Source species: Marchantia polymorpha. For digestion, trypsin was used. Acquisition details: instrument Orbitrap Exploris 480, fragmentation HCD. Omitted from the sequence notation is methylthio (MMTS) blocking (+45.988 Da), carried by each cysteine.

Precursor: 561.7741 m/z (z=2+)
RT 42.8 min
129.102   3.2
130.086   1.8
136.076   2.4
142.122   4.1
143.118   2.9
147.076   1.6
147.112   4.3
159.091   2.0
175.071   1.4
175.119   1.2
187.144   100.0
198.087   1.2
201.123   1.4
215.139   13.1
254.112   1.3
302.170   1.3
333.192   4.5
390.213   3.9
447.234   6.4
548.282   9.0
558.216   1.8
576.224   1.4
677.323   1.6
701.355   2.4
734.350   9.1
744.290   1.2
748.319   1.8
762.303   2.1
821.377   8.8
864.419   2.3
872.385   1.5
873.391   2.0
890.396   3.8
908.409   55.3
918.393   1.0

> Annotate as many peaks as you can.
ion	m/z
y1 +K	147.11
y2 +W	333.19
y3 +G	390.21
y4 +G	447.23
y5 +T	548.28
y6 +E	677.32
y7 +G	734.35
y8 +S	821.38
y9 +S	908.41
b2 +TI	215.14
b3 +S	302.17
y1-H2O	129.10
y1-NH3	130.09
y9-H2O	890.40
a2	187.14
internal SS-CO	147.08
internal SS	175.07
internal IS	201.12
imm. W	159.09

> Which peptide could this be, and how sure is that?
TISSGETGGWK
Confidence: 99%

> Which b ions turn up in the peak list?
b2 and b3.

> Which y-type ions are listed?
y1, y2, y3, y4, y5, y6, y7, y8 and y9.

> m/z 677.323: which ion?
m/z 677.323 is assigned as y6, that is, the last 6 residues (ETGGWK), charge 1+.

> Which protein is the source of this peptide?
dynamin GTPase (AXG93_1838s1110, A0A176WGT2), residues 354 to 364.